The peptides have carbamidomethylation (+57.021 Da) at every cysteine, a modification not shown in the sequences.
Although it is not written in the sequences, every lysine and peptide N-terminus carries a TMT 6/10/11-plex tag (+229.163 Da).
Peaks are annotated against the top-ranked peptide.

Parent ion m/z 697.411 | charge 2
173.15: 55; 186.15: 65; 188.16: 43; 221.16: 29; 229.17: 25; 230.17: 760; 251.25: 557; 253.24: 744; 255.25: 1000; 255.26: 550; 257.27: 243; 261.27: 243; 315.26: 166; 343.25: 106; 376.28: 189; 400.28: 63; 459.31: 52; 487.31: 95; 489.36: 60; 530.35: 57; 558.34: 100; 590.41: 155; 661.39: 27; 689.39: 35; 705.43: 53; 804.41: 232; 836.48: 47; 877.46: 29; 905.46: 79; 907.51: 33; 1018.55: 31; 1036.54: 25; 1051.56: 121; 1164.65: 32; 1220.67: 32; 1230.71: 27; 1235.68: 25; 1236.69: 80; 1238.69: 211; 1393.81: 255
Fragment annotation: {"376.28": "y1 +K", "489.36": "y2 +L", "590.41": "y3 +T", "705.43": "y4 +D", "836.48": "y5 +M", "907.51": "y6 +A", "1051.56": "y8 +GS", "343.25": "b1 +I", "400.28": "b2 +G", "487.31": "b3 +S", "558.34": "b4 +A", "689.39": "b5 +M", "804.41": "b6 +D", "905.46": "b7 +T", "1018.55": "b8 +L", "315.26": "a1", "459.31": "a3", "530.35": "a4", "661.39": "a5", "877.46": "a7", "1393.81": "p", "230.17": "tag ion"}
Call: IGSAMDTLK
Probability correct: 99%
Calculated mass: 1392.8052 Da | Intensity explained: 41% | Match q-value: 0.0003 | Measured neutral mass: 1392.807 Da | Order not shown by the fragments: none

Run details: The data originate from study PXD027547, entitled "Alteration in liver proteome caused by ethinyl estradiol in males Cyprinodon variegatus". Species sampled: Cyprinodon variegatus. Peptides were produced with trypsin as the protease. Acquisition instrument: LTQ Orbitrap Elite.